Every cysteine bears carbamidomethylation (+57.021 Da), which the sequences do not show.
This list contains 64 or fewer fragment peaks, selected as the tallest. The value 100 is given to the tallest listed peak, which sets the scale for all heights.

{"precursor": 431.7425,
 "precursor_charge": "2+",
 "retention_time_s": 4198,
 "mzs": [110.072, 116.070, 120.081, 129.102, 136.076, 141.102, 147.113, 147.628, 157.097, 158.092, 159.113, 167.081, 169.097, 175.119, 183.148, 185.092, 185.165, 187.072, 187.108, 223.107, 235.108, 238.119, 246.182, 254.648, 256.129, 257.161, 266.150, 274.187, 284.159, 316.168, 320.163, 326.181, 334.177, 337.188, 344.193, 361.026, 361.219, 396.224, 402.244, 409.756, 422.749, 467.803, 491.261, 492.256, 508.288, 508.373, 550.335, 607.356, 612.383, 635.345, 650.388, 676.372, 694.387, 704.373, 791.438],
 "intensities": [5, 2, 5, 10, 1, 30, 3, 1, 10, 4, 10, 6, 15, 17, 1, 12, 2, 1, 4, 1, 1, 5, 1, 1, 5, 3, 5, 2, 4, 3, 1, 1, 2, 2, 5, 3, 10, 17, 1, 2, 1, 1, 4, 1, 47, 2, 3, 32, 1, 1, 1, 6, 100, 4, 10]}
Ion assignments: 694.387: y6, 508.288: y4, 607.356: y5, 141.102: a2, 396.224: y7 2+, 175.119: y1, 169.097: b2, 185.092: int(PS), 361.219: y3, 791.438: y7, 157.097: int(PS-CO), 159.113: int(SV-CO), 676.372: y6-H2O, 167.081: int(PS-H2O), 266.150: int(PSV-H2O), 256.129: b3, 238.119: b3-H2O, 344.193: y3-NH3, 120.081: Imm-F, 187.108: int(SV), 491.261: y4-NH3, 158.092: y1-NH3, 284.159: int(PSV), 257.161: y2-NH3, 337.188: b4-H2O, 274.187: y2, 334.177: int(SVF), 235.108: int(FS), 254.648: y4 2+
Putative peptide: APSVFSVR
Estimated probability: 99%
Mods: none; Explained intensity: 87%; Bond coverage: 7 of 7; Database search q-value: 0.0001; Source protein: Small ribosomal subunit protein eS1 (SHCRBa_020_D23_F_270, A0A059PZ21); Protein positions: 34-41; Neutral mass: 861.470 Da; Residues whose order the peaks leave open: none

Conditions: Proteins were digested with trypsin. Instrument = Q Exactive.